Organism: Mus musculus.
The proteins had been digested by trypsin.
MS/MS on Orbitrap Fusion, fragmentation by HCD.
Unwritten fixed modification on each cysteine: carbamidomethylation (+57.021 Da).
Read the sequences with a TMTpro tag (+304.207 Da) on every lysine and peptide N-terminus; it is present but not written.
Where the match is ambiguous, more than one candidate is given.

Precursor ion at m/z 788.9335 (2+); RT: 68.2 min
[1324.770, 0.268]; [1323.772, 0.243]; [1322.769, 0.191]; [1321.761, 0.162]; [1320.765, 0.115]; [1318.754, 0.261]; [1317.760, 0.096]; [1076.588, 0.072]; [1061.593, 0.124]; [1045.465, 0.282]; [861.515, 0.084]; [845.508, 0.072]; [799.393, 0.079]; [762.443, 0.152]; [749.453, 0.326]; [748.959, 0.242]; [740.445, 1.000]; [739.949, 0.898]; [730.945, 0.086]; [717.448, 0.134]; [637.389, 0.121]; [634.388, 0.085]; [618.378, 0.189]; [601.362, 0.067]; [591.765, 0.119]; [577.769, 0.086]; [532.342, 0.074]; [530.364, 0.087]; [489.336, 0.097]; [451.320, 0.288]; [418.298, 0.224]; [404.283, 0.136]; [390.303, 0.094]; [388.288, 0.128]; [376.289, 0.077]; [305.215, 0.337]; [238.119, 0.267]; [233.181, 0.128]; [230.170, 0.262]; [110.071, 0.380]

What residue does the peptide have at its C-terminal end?
K (lysine).

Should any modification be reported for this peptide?
The answer is yes: phosphorylation on S9.

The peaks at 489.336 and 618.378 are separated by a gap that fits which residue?
The step is 129.042; glutamate (E) has residue mass 129.043 and matches it.

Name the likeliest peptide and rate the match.
IAEVGAGGS[Phospho]K
ID confidence: 0.99

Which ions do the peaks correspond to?
parent-H3PO4++ isotope at 740.445; parent-H3PO4++ at 739.949; intact tag at 305.215; y(1) at 451.320; b(1) at 418.298; b(3) at 618.378; y(6)-H3PO4 at 762.443; b(4) at 717.448; y(9)-H3PO4 at 1061.593; b(2) at 489.336; a(1) at 390.303; y(4)-H3PO4 at 634.388; y(7)-H3PO4 at 861.515; b(6) at 845.508

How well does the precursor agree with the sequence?
Theory gives m/z 788.9332; the error is then +0.4 ppm.

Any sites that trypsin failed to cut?
Zero missed sites.

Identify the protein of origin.
Transcriptional regulator protein Pur-beta (Purb, O35295), residues 73 to 82.